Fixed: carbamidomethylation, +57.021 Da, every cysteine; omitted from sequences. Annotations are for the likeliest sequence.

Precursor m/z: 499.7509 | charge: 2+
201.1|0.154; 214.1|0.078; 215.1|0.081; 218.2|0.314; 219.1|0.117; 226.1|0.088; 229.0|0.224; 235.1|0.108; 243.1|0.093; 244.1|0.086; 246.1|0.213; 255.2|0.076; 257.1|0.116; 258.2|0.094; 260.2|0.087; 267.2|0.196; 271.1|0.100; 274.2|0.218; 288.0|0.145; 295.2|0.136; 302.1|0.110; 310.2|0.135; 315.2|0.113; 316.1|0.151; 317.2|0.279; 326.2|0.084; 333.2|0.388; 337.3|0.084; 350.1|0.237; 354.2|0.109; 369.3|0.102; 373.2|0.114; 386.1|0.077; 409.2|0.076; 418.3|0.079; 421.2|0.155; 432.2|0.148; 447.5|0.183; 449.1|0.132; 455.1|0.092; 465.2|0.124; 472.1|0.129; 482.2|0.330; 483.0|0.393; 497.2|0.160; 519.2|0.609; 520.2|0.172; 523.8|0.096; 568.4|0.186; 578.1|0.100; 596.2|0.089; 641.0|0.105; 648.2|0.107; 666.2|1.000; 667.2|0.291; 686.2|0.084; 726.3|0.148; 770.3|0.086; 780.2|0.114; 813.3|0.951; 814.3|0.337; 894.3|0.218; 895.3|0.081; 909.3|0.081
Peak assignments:
y2 218.2
y3 317.2
y4 432.2
y5 519.2
y5(2+) 260.2
y6 666.2
y7 813.3
b3 333.2
y2-17 201.1
b3-18 315.2
b3-17 316.1
y5 M+1 520.2
y6 M+1 667.2
y7 M+1 814.3
Top candidate: NAFFSDVAK (confident, 99%)
Mods: none
Explained intensity: 43%
Bonds covered: 6 of 8
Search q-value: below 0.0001
From protein: Dynamin-like protein A (dynA, P54159)
Residues: 379-387

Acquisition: The sample derives from Bacillus subtilis subsp. subtilis NCIB 3610 = ATCC 6051 = DSM 10. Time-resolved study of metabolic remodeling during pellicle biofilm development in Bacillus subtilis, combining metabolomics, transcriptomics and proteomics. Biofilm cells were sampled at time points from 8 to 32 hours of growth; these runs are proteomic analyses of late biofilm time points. Experimental condition: strain: NCIB 3610; material: pellicle biofilm cells; time: 28 h. Cleaved with trypsin. The spectra were recorded with HCD fragmentation. Fragment m/z values are accurate only to about 0.5.